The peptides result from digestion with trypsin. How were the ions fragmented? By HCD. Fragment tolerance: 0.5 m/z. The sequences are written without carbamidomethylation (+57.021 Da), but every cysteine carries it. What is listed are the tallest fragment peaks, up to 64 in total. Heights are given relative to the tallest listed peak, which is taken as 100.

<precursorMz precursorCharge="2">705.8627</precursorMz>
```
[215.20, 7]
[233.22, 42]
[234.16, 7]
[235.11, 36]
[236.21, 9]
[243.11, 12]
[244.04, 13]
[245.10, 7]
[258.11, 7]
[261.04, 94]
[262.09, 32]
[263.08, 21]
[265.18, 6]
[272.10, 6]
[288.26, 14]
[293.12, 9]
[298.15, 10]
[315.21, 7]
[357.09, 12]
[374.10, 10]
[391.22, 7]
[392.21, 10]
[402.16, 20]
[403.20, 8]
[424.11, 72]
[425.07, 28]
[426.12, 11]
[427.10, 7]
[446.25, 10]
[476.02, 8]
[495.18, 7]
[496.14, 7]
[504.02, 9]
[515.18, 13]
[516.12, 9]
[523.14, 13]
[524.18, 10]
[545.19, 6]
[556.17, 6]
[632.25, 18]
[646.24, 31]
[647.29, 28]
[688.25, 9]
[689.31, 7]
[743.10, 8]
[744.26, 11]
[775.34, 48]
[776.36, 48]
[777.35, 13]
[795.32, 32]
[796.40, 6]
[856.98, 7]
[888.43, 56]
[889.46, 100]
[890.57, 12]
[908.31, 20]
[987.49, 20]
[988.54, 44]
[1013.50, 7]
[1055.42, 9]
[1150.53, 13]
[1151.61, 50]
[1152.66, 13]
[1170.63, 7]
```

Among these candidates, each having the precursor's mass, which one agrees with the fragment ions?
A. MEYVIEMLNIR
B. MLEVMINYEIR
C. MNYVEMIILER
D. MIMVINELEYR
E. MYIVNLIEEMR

Choose A, MEYVIEMLNIR.

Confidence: 0.99
Assigned peaks: 233.22 -> a2+ | 243.11 -> b2-H2O+ | 244.04 -> b2-NH3+ | 261.04 -> b2+ | 288.26 -> y2+ | 402.16 -> y3+ | 424.11 -> b3+ | 425.07 -> b3+ 13C | 495.18 -> a4+ | 515.18 -> y4+ | 523.14 -> b4+ | 646.24 -> y5+ | 775.34 -> y6+ | 888.43 -> y7+ | 987.49 -> y8+ | 1150.53 -> y9+